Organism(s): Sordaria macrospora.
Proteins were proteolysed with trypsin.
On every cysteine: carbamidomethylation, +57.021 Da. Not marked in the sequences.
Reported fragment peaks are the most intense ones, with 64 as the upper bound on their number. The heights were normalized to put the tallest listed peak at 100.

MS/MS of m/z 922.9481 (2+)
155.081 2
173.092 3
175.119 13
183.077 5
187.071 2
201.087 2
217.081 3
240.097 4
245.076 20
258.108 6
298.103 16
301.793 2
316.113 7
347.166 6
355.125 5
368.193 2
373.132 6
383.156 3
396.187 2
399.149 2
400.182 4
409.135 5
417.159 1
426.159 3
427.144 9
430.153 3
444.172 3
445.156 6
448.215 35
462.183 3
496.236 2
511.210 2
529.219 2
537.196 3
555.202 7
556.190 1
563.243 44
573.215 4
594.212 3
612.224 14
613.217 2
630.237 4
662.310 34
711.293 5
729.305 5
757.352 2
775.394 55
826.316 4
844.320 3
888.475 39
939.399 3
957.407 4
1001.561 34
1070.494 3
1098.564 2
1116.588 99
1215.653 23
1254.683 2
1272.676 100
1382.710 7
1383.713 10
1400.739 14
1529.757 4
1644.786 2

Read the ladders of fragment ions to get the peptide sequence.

At charge 2+, a precursor m/z of 922.9481 gives a neutral mass of 1843.882 Da.

Starting from water plus a proton (19.018), the y series reads from the C-terminus:
y1 175.119: +156.101 = R
y3 347.166: +172.047 = a gap, perhaps D + G
y4 448.215: +101.049 = T
y5 563.243: +115.028 = D
y6 662.310: +99.067 = V
y7 775.394: +113.084 = L/I
y8 888.475: +113.081 = L/I
y9 1001.561: +113.086 = L/I
y10 1116.588: +115.027 = D
y11 1215.653: +99.065 = V
y12 1272.676: +57.023 = G
y13 1400.739: +128.063 = Q
From the last y ion to the intact peptide (MH+): 444.15 = a gap that this step does not resolve

Take a proton (1.007) as the start and read the b series from the N-terminus:
b2 201.087: +200.080 = a gap, perhaps A + E
b3 316.113: +115.026 = D
b4 445.156: +129.043 = E
b5 573.215: +128.059 = Q
b6 630.237: +57.022 = G
b7 729.305: +99.068 = V
b9 957.407: +228.102 = a gap, perhaps D + L/I, or E + V, or M + P, or N + N
b10 1070.494: +113.087 = L/I

From these steps alone: <gap 200.080>DEQGVDLLLVDT<gap 172.047>R. Mass does not tell L from I, so L stands for either.

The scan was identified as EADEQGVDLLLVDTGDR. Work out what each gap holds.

EA weighs 200.080, for the gap of 200.080.
GD weighs 172.048, for the gap of 172.047.
The whole peptide comes to 1843.880 Da, against 1843.882 measured.

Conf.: near certain, 99%
Peak annotations: 175.119 (y_1), 347.166 (y_3), 448.215 (y_4), 563.243 (y_5), 662.310 (y_6), 775.394 (y_7), 888.475 (y_8), 1001.561 (y_9), 1116.588 (y_10), 1215.653 (y_11), 1272.676 (y_12), 1400.739 (y_13), 201.087 (b_2), 316.113 (b_3), 445.156 (b_4), 573.215 (b_5), 630.237 (b_6), 729.305 (b_7), 957.407 (b_9), 1070.494 (b_10), 1383.713 (y_13-17), 183.077 (b_2-18), 298.103 (b_3-18), 427.144 (b_4-18), 555.202 (b_5-18), 556.190 (b_5-17), 612.224 (b_6-18), 711.293 (b_7-18), 826.316 (b_8-18), 939.399 (b_9-18), 173.092 (a_2), 417.159 (a_4), 187.071 (AD internal), 217.081 (DT internal), 240.097 (EQ-18 internal), 245.076 (DE internal), 258.108 (EQ internal), 355.125 (DEQ-18 internal), 373.132 (DEQ internal), 400.182 (QGVD internal), 430.153 (DEQG internal), 444.172 (ADEQ internal)